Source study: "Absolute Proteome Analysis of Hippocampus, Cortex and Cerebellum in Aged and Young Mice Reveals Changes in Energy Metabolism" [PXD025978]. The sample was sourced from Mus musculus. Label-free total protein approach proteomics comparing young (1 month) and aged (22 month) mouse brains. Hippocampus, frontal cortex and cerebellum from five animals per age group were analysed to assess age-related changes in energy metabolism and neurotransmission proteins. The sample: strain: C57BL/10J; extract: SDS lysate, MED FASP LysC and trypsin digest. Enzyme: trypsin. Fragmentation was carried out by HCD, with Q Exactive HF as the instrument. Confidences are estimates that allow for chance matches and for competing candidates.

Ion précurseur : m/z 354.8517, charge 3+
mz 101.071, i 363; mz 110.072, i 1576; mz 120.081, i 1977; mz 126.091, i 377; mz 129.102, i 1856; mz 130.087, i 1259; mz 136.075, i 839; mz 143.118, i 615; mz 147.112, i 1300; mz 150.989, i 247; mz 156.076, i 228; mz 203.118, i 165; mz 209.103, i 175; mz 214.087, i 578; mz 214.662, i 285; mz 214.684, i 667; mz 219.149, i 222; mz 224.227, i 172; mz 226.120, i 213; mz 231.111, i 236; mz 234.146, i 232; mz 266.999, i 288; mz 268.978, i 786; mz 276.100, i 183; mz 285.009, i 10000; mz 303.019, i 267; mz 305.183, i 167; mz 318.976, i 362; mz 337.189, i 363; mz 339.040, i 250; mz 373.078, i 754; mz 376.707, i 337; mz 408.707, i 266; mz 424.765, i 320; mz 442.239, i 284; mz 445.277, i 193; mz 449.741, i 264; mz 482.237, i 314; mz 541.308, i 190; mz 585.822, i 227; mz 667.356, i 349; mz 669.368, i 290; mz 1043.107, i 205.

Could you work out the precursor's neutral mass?
It comes to 1061.533 Da, via (m/z − 1.00728) × 3.

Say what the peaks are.
147.112 (y1) | 234.146 (y2) | 305.183 (y3) | 442.239 (y4) | 541.308 (y5) | 669.368 (y6) | 408.707 (y7^2+) | 482.237 (y8^2+) | 129.102 (y1-H2O) | 130.087 (y1-NH3) | 376.707 (y7-CH4SO^2+) | 219.149 (a2) | 101.071 (Q immonium) | 110.072 (H immonium) | 120.081 (F immonium)

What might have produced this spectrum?
VFM(ox)QVHASK
Probability: 0.99
Close rivals: none

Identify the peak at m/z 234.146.
The ion observed at m/z 234.146 is y2. It represents the last 2 residues (SK), charge 1+.

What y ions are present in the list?
y1, y2, y3, y4, y5, y6, y7 and y8.

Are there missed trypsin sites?
It has none.